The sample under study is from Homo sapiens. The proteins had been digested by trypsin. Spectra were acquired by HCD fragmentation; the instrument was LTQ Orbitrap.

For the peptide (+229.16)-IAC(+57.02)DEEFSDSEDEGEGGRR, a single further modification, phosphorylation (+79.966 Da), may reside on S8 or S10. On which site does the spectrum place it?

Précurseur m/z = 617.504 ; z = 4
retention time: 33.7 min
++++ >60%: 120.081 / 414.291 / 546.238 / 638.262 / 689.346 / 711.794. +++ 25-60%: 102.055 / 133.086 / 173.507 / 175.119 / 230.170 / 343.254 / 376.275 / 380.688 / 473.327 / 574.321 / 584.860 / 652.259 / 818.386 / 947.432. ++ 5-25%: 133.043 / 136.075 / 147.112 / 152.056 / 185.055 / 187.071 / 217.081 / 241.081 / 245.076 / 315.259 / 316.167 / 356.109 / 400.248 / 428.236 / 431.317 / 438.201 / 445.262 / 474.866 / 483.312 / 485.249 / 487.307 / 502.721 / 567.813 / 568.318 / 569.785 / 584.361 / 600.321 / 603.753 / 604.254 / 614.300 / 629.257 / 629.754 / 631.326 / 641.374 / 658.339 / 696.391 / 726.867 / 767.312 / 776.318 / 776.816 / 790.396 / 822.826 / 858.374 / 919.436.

Ion(s) y10++ at 546.238 and y11++ at 603.753: match for S8, no match for S10. S8 is the modified position, so the peptide reads (+229.16)-IAC(+57.02)DEEFS(+79.97)DSEDEGEGGRR.

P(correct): 99%
Ions assigned:
102.055,E immonium
120.081,F immonium
133.043,C(cam) immonium
175.119,y1
187.071,EG internal
217.081,SE internal
230.170,cleaved tag
245.076,DE internal
315.259,a1
316.167,y6++
343.254,b1
380.688,y7++
414.291,b2
428.236,y4-NH3
438.201,y8++
445.262,y4
502.721,y9++
546.238,y10++
574.321,b3
603.753,y11++
604.254,y11++ 13C
614.300,y6-NH3
631.326,y6
638.262,y12-H3PO4++
689.346,b4
711.794,y13-H3PO4++
776.318,y14-H3PO4++
776.816,y14-H3PO4++ 13C
790.396,a5
818.386,b5
858.374,y8-NH3
919.436,a6
947.432,b6